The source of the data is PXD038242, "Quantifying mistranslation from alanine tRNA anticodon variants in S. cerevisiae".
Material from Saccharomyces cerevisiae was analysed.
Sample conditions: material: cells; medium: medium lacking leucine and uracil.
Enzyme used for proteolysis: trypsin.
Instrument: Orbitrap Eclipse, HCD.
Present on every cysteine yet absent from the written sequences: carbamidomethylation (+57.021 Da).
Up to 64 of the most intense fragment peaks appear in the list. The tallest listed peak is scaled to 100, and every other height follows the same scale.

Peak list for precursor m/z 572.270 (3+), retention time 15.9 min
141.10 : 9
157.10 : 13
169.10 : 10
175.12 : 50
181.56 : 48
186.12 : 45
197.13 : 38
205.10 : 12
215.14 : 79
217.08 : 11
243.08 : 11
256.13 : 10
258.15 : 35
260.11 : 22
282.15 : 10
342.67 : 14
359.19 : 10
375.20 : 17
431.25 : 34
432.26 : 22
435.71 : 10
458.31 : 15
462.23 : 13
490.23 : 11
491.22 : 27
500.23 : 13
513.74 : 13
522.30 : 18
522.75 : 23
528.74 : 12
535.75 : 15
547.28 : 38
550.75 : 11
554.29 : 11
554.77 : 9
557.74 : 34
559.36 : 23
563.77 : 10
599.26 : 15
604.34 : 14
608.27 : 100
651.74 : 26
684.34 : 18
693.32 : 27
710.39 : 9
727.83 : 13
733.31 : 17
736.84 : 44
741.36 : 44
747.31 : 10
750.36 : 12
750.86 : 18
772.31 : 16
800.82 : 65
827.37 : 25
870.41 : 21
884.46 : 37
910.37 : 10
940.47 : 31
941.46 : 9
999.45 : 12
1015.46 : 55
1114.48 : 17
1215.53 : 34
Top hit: EISK[+42.0106]TDEEGHDSK[+42.0106]R [90%]
Mods: acetylation on K4 and acetylation on K13
Chemical formula: C69H111N21O30
Bond coverage: 11 of 13
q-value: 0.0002
Protein match: Pre-rRNA-processing protein FHL1 (FHL1, P39521)
Position in protein: 901-914
Order not shown by the fragments: E1-I2, S12-K13
Peaks accounted for:
141.10 : 9 [?]
157.10 : 13 [?]
169.10 : 10 [?]
175.12 : 50 [y(1)]
181.56 : 48 [?]
186.12 : 45 [?]
197.13 : 38 [?]
205.10 : 12 [?]
215.14 : 79 [a(2)]
217.08 : 11 [int(TD)]
243.08 : 11 [?]
256.13 : 10 [?]
258.15 : 35 [int(SK[+42.0106])]
260.11 : 22 [?]
282.15 : 10 [?]
342.67 : 14 [y(5)++]
359.19 : 10 [int(SK[+42.0106]T)]
375.20 : 17 [?]
431.25 : 34 [?]
432.26 : 22 [y(3)]
435.71 : 10 [y(7)++]
458.31 : 15 [?]
462.23 : 13 [?]
490.23 : 11 [?]
491.22 : 27 [y(8)-H2O++]
500.23 : 13 [y(8)++]
513.74 : 13 [?]
522.30 : 18 [?]
522.75 : 23 [?]
528.74 : 12 [?]
535.75 : 15 [?]
547.28 : 38 [y(4)]
550.75 : 11 [?]
554.29 : 11 [?]
554.77 : 9 [?]
557.74 : 34 [y(9)++]
559.36 : 23 [?]
563.77 : 10 [?]
599.26 : 15 [y(10)-H2O++]
604.34 : 14 [?]
608.27 : 100 [y(10)++]
651.74 : 26 [?]
684.34 : 18 [y(5)]
693.32 : 27 [y(11)++]
710.39 : 9 [?]
727.83 : 13 [y(12)-H2O++]
733.31 : 17 [?]
736.84 : 44 [y(12)++]
741.36 : 44 [y(6)]
747.31 : 10 [?]
750.36 : 12 [?]
750.86 : 18 [?]
772.31 : 16 [?]
800.82 : 65 [?]
827.37 : 25 [b(7)-H2O]
870.41 : 21 [y(7)]
884.46 : 37 [?]
910.37 : 10 [?]
940.47 : 31 [?]
941.46 : 9 [?]
999.45 : 12 [y(8)]
1015.46 : 55 [?]
1114.48 : 17 [y(9)]
1215.53 : 34 [y(10)]